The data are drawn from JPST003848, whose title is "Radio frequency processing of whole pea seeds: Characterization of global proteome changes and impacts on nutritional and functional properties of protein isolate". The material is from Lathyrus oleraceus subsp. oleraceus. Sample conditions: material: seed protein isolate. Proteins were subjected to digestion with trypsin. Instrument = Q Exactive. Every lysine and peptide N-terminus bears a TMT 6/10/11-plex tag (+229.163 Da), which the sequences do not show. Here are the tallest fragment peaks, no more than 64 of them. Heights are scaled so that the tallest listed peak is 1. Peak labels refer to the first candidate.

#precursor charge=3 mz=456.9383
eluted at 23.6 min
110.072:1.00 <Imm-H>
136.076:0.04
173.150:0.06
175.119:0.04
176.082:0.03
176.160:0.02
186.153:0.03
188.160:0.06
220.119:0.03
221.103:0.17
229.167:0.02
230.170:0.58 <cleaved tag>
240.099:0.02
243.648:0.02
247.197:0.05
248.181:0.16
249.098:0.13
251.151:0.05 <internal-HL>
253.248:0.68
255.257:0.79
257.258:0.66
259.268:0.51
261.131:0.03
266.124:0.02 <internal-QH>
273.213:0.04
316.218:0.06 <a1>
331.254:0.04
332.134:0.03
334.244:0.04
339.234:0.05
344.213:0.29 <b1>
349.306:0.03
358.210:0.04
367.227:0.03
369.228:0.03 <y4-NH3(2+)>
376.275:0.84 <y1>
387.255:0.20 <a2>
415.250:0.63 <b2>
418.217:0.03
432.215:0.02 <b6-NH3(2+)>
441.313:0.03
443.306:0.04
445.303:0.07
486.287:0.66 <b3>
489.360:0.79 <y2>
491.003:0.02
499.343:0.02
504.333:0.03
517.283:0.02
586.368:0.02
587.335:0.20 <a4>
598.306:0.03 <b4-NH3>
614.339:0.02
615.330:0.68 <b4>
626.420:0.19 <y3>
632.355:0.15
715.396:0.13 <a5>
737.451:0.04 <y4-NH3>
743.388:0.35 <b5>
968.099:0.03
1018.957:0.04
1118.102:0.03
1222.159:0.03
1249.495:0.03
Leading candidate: NAAEQHLK (near certain)
Modified residues: only the fixed ones
Molecular formula: C54[13C]8H103N15[15N]2O17
Calculated mass: 1367.7927 Da
Error: +0.3 ppm
Matched intensity: 60%
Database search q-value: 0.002
Taxon: Pisum sativum
Residues whose order the peaks leave open: none